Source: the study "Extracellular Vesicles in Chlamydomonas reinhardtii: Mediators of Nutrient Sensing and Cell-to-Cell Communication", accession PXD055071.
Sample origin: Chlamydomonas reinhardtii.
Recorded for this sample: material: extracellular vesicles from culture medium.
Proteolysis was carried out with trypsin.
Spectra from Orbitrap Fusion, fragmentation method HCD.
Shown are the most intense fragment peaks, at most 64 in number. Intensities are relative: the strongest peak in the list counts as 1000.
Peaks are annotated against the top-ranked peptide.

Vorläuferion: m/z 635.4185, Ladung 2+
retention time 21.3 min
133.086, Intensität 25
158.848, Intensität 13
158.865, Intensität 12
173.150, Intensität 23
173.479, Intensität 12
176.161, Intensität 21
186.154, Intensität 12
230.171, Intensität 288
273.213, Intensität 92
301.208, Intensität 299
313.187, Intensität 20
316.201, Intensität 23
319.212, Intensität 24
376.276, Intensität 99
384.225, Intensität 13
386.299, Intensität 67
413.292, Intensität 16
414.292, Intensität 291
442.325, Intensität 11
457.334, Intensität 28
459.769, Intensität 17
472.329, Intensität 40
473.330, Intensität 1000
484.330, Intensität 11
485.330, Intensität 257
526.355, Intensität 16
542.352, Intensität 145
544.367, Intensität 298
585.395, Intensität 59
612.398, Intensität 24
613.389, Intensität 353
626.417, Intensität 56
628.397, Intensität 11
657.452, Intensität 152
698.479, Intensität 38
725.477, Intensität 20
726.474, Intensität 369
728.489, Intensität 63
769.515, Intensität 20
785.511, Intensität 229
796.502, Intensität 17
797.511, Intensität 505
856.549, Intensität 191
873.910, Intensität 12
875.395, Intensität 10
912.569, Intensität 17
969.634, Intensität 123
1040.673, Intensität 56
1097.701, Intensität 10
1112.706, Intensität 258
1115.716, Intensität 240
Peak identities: 376.276 [y1 +K[TMT6plex]], 473.330 [y2 +P], 544.367 [y3 +A], 657.452 [y4 +L], 728.489 [y5 +A], 785.511 [y6 +G], 856.549 [y7 +A], 969.634 [y8 +L], 301.208 [b1 +[TMT6plex]-A], 414.292 [b2 +L], 485.330 [b3 +A], 542.352 [b4 +G], 613.389 [b5 +A], 726.474 [b6 +L], 797.511 [b7 +A], 526.355 [y3-H2O], 273.213 [a1], 386.299 [a2], 457.334 [a3], 585.395 [a5], 698.479 [a6], 769.515 [a7], 626.417 [precursor-H2O^2], 313.187 [int(LAGA)], 230.171 [whole tag]
Plausible peptides:
- [TMT6plex]-ALAGALAPK[TMT6plex] 0.99
Modifications: a TMT 6/10/11-plex tag on the N-terminus and a TMT 6/10/11-plex tag on K9 | Formula: C53[13C]8H106N12[15N]2O14 | Monoisotopic mass: 1268.8222 Da | Mass error: +0.2 ppm | Cleavages seen: 8 of 8 | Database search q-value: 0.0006 | Protein: Plasma membrane ATPase (PMA2, Q93Z22) | Position in protein: 123-131 | Order taken from the database: none